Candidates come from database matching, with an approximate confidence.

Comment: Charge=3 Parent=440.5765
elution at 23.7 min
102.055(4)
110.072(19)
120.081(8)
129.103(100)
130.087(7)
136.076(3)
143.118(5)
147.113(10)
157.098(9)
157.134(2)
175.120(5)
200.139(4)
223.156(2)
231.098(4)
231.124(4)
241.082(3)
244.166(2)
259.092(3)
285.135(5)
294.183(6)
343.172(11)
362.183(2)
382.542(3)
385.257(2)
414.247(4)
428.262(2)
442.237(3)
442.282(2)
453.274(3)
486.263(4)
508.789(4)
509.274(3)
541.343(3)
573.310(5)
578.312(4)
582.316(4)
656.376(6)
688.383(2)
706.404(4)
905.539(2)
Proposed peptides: {"GVEEAKKHFFK": "99%"}
Modifications: none
Calculated monoisotopic mass: 1318.7034 Da
Mass error: +3.3 ppm
Matched intensity: 75%
Bonds covered: 6 of 10
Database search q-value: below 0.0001
From protein: Small ribosomal subunit protein uS5 (rpsE, A0ABY6IA55)
Residues: 86-96
Interpreted peaks: Imm-E (102.055) | Imm-H (110.072) | Imm-F (120.081) | a2 (129.103) | y1-NH3 (130.087) | y1 (147.113) | b2 (157.098) | int AK (200.139) | int EE-CO (231.098) | int EE-H2O (241.082) | int EE (259.092) | int HF (285.135) | y2 (294.183) | y7++ (453.274) | y8-H2O++ (508.789) | y9-H2O++ (573.310) | y4 (578.312) | y9++ (582.316) | y5 (706.404) | y7 (905.539)

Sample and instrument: The sample is from Streptomyces peucetius subsp. caesius. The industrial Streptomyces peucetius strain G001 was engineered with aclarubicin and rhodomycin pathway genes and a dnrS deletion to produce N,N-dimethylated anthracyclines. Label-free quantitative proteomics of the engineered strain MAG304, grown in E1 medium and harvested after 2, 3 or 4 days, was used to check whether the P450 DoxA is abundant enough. The digesting enzyme was trypsin. Setup: Q Exactive HF, HCD.